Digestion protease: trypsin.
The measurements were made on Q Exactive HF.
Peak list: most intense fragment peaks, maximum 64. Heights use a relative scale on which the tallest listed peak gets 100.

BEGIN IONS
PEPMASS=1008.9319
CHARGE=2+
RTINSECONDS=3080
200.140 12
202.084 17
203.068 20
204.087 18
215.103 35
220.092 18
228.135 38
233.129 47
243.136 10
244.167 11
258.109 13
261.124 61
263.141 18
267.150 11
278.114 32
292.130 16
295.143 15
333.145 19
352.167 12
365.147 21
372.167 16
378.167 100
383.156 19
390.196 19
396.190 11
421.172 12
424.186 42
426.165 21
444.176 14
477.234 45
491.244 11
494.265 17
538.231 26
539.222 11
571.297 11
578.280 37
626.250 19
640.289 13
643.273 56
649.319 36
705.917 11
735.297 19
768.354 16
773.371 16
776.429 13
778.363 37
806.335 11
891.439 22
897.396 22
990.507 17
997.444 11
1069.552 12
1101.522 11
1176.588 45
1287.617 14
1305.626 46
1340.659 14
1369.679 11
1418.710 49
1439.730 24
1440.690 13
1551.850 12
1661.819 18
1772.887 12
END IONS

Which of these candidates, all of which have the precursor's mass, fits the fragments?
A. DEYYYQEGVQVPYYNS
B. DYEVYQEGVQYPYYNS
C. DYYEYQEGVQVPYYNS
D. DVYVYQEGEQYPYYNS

(D)

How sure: almost certain
Assignments:
* 202.084 = y2-H2O
* 203.068 = y2-NH3
* 215.103 = b2
* 220.092 = y2
* 365.147 = y3-H2O
* 378.167 = b3
* 383.156 = y3
* 421.172 = internal-YQE
* 424.186 = internal-YPY
* 477.234 = b4
* 538.231 = internal-PYYN
* 626.250 = y5-NH3
* 640.289 = b5
* 643.273 = y5
* 768.354 = b6
* 806.335 = y6
* 897.396 = b7